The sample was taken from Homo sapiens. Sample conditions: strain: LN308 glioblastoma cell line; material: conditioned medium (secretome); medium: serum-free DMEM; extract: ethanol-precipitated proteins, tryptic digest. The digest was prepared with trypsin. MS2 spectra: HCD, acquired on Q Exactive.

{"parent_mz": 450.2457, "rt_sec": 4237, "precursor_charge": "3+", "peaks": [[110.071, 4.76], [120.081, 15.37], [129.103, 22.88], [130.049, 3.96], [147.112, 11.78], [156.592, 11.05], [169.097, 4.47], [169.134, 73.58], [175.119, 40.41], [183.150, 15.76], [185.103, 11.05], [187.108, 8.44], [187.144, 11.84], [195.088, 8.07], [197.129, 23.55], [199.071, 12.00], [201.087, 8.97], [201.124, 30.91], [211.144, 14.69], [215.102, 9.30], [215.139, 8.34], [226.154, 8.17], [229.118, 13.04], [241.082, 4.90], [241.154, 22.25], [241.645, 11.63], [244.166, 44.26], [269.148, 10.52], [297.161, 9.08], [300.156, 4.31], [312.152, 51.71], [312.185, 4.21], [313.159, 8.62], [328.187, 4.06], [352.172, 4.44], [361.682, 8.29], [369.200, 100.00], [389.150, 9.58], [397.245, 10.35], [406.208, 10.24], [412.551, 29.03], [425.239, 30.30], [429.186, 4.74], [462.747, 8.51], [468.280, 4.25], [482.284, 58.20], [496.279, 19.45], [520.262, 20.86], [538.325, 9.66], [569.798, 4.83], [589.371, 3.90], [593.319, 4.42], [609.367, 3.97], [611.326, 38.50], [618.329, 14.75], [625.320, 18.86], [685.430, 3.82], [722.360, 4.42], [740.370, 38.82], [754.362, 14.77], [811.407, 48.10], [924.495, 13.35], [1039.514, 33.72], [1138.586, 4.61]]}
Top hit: LPVDLAEELGHR (99%)
Molecular formula: C59H97N17O19
Theoretical neutral mass: 1347.7147 Da
Error: +0.4 ppm
Share of listed intensity explained: 75%
Cleavages seen: 11 of 11
Protein: Cyclin-dependent kinase inhibitor 2A (CDKN2A, P42771)
Protein positions: 113-124
Neutral mass: 1347.715 Da
Assigned peaks: 110.07 H immonium; 156.59 y2(2+); 169.13 internal PV-CO; 175.12 y1; 183.15 a2; 185.10 y3(2+); 187.11 internal VD-CO; 195.09 internal GH; 197.13 internal PV; 201.09 internal AE; 201.12 internal DL-CO; 211.14 b2; 215.10 internal VD; 229.12 internal DL; 241.65 y4(2+); 297.16 y5-H2O(2+); 300.16 internal DLA; 328.19 internal VDL; 352.17 y3-NH3; 361.68 y6-H2O(2+); 369.20 y3; 397.25 a4; 406.21 y7(2+); 412.55 y11(3+); 425.24 b4; 462.75 y8(2+); 482.28 y4; 496.28 internal PVDLA; 520.26 y9(2+); 538.33 b5; 569.80 y10(2+); 593.32 y5-H2O; 609.37 b6; 611.33 y5; 618.33 y11(2+); 625.32 internal PVDLAE; 722.36 y6-H2O; 740.37 y6; 811.41 y7; 924.50 y8; 1039.51 y9; 1138.59 y10